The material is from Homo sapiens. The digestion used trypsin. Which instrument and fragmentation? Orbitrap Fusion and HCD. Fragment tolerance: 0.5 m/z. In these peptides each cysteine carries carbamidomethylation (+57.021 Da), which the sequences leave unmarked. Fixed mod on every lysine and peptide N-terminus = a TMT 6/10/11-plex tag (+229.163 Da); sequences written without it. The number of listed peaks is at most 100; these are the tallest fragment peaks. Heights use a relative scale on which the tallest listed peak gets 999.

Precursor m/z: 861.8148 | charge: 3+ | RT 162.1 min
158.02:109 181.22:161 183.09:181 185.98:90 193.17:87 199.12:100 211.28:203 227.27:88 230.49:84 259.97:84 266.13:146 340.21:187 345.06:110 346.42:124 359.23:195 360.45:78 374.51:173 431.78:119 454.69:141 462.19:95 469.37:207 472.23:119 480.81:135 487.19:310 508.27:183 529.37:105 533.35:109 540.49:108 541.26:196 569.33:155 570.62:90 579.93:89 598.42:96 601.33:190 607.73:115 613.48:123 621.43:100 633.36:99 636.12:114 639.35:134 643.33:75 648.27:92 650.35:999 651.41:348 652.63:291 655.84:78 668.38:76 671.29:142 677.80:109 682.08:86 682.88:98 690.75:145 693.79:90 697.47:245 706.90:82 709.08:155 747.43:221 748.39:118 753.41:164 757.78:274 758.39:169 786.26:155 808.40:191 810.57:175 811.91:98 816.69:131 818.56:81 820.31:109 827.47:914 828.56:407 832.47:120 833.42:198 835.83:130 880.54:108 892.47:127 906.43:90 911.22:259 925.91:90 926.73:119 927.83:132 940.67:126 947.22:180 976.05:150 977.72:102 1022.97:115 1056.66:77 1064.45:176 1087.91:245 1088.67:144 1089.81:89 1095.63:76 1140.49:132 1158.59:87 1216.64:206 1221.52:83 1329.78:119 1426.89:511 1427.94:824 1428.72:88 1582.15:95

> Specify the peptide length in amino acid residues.
21 amino acid residues.

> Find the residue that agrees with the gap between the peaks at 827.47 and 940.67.
Measured gap 113.20 versus residue mass 113.08: a match to leucine or isoleucine (L/I).

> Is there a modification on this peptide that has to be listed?
The answer is no.

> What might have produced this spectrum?
1) DYAAPIPTVPLEFLPEEIALR, 0.99

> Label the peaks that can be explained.
359.23  y3
472.23  y4
601.33  y5
827.47  y7
940.67  y8
1216.64  y10
1329.78  y11
1426.89  y12
508.27  b2
650.35  b4
747.43  b5
1056.66  b17^2
832.47  a6
651.41  b4 iso1
748.39  b5 iso1
828.56  y7 iso1

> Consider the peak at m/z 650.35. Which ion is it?
The signal at m/z 650.35 is annotated b4: the first 4 residues (DYAA), charge 1+.

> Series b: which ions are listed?
b2, b4, b5 and b17.